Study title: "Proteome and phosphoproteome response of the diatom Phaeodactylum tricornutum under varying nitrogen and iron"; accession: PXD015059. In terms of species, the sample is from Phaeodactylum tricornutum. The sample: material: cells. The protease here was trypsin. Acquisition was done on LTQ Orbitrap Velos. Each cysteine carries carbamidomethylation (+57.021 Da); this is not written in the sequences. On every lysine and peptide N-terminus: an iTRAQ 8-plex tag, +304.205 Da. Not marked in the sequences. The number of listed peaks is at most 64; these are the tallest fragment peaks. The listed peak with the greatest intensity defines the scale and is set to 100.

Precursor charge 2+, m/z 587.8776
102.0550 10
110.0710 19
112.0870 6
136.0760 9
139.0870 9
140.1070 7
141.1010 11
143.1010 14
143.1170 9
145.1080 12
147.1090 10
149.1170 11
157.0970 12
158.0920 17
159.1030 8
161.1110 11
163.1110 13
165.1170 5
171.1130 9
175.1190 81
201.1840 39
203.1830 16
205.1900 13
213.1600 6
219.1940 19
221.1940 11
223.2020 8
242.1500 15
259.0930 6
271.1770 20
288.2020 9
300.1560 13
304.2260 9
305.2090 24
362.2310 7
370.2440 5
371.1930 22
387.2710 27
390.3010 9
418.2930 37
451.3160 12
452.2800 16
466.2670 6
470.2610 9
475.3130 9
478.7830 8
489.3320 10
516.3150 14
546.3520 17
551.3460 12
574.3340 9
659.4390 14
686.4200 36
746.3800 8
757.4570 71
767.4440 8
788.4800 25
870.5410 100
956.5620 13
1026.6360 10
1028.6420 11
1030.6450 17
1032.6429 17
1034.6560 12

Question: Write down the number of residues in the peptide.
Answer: Its length is 8 residues.

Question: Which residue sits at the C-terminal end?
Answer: R, arginine.

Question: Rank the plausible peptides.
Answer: IAGLEVLR (99%)

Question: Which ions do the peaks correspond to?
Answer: 102.0550 Imm-E, 112.0870 Imm-R-NH3, 158.0920 y(1)-NH3, 175.1190 y(1), 242.1500 int AGL, 271.1770 y(2)-NH3, 288.2020 y(2), 300.1560 int GLE, 370.2440 y(3)-NH3, 371.1930 int AGLE, 387.2710 y(3), 390.3010 a(1), 418.2930 b(1), 489.3320 b(2), 516.3150 y(4), 546.3520 b(3), 659.4390 b(4), 686.4200 y(6), 757.4570 y(7), 788.4800 b(5)

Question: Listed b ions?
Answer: b1, b2, b3, b4 and b5.

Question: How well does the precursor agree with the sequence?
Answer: Calculated m/z 587.8767 implies an error of +1.6 ppm.